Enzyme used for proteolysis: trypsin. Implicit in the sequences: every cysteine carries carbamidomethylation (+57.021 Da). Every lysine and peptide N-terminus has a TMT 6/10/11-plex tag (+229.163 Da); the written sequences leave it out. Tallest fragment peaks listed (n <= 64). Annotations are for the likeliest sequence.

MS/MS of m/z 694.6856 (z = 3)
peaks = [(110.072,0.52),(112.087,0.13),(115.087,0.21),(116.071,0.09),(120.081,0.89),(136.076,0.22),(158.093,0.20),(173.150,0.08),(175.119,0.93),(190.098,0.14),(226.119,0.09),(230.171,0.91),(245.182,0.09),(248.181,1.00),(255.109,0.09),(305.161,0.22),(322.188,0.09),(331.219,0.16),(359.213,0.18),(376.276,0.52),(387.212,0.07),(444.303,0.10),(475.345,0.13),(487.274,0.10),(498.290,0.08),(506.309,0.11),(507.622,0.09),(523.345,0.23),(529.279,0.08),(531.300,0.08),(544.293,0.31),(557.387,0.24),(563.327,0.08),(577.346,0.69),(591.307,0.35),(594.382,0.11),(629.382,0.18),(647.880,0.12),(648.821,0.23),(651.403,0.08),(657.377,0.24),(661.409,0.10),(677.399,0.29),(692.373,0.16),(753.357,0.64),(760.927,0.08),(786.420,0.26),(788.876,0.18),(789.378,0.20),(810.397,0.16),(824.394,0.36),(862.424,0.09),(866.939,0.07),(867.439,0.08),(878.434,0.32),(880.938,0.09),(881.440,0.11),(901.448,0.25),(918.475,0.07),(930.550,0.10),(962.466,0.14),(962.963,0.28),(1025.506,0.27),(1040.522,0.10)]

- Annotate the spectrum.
  y1 +R 175.119, y2 +F 322.188, y4 +AL 506.309, y5 +A 577.346, y6 +D 692.373, y8 +GE 878.434, y9 +F 1025.506, y10(2+) +R 591.307, y11(2+) +D 648.821, y15(2+) 862.424, b1 +E 359.213, b2 +Q 487.274, b3 +G 544.293, b4 +L 657.377, b5 +E 786.420, b6 +D 901.448, b7(2+) +R 529.279, b11(2+) 753.357, b12(2+) +A 788.876, b13(2+) +A 824.394, b14(2+) +L 880.938, y1-17 158.093, y2-17 305.161, b7-17 1040.522, a1 331.219, a4 629.382, imm R-17 112.087, imm F 120.081, whole tag 230.171, b12(2+)+i 789.378, b14(2+)+i 881.440

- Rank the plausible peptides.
  EQGLEDRFGEDAALFR, 99%

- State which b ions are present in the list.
  b1, b2, b3, b4, b5, b6, b7, b11, b12, b13 and b14.

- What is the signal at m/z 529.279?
  The peak at m/z 529.279 is assigned to b7(2+), which represents the first 7 residues (EQGLEDR), charge 2+.

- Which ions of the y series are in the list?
  y1, y2, y4, y5, y6, y8, y9, y10, y11 and y15.